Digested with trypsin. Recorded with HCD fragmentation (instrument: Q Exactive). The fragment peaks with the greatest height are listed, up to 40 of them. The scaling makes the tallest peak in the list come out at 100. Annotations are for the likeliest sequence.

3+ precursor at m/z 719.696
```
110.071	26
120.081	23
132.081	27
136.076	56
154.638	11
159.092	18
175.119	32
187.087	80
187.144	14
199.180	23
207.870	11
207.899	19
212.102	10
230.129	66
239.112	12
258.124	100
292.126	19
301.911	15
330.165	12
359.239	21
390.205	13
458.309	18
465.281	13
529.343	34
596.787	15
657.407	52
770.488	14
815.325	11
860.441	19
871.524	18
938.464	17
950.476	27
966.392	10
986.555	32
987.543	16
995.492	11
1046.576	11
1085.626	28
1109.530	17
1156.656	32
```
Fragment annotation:
y1: 175.119
y3: 359.239
y4: 458.309
y5: 529.343
y6: 657.407
y7: 770.488
y8: 871.524
y9: 986.555
y10: 1085.626
y11: 1156.656
y17(2+): 950.476
b2: 258.124
y16-17(2+): 860.441
a2: 230.129
internal YQ: 292.126
internal DTI: 330.165
immonium H: 110.071
immonium Y: 136.076
immonium W: 159.092
Best hit: AWYQEEGHAVDTIQAVLAR
Estimated confidence: 99%
Close rivals: nothing close
Mods: none
Elemental formula: C96H145N27O30
Theoretical neutral mass: 2156.0651 Da
Intensity explained: 62%
Bonds covered: 11 of 18
Residues the ladder does not order: A1-W2, Y3-H8, L17-A18